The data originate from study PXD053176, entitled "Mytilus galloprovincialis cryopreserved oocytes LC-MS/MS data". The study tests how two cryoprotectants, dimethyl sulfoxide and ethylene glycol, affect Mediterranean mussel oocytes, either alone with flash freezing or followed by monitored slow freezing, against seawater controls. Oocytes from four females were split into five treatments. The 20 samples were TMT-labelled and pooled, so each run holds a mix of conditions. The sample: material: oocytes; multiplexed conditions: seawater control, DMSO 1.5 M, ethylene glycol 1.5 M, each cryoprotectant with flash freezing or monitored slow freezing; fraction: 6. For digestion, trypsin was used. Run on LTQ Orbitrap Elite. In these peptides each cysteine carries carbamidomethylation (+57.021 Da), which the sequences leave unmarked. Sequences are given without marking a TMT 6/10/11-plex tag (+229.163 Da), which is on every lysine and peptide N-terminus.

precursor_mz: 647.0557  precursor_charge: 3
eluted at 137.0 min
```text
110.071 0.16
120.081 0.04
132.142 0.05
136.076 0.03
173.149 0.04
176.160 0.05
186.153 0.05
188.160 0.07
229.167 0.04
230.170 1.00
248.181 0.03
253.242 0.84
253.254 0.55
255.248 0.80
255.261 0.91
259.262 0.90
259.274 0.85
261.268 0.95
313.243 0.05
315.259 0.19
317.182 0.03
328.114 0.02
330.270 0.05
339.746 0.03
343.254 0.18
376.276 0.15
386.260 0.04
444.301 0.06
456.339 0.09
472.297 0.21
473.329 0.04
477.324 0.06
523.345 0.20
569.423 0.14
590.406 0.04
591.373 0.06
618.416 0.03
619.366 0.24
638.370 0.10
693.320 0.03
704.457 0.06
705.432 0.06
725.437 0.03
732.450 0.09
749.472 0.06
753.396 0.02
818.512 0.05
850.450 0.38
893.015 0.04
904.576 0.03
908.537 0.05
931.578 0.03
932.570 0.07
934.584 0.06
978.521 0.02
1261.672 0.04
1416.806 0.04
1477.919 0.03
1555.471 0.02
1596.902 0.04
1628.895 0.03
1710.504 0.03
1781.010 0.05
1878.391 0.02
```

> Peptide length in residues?
Peptide length = 10 residues.

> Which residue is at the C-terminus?
Lysine (K)

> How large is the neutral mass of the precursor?
1938.145 Da, i.e. (m/z − 1.00728) × 3.

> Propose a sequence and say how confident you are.
LEFIKPDDFK, 99%

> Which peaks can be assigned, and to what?
- 376.276: y1 +K
- 523.345: y2 +F
- 638.370: y3 +D
- 753.396: y4 +D
- 850.450: y5 +P
- 1596.902: y9
- 343.254: b1 +L
- 472.297: b2 +E
- 619.366: b3 +F
- 732.450: b4 +I
- 1416.806: b8
- 315.259: a1
- 444.301: a2
- 591.373: a3
- 704.457: a4
- 120.081: immonium F
- 230.170: whole tag

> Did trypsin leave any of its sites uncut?
No missed cleavages.

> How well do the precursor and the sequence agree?
We calculate m/z 647.0551, so the error is +0.9 ppm.